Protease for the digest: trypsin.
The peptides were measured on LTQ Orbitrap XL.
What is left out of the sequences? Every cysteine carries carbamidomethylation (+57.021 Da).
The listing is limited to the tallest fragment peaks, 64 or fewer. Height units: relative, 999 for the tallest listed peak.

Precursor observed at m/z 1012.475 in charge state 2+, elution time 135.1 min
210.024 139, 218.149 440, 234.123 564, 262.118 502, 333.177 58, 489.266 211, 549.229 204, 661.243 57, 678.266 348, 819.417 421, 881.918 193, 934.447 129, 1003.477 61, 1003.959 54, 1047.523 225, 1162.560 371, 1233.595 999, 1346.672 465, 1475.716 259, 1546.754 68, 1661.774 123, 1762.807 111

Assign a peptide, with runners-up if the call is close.
NFTDAEIADLDSKDGVDAK
Conf.: 99%
Not ruled out: none close

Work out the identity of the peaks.
218.149 y2, 234.123 a2, 262.118 b2, 333.177 y3, 489.266 y5, 549.229 b5, 661.243 b6-NH3, 678.266 b6, 819.417 y8, 881.918 y17++, 934.447 y9, 1003.477 precursor-H2O++, 1003.959 precursor-NH3++, 1047.523 y10, 1162.560 y11, 1233.595 y12, 1346.672 y13, 1475.716 y14, 1546.754 y15, 1661.774 y16, 1762.807 y17

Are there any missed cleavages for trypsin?
1, after K13.

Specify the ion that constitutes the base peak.
That's y12 at m/z 1233.595, in other words the last 12 residues (ADLDSKDGVDAK), charge 1+.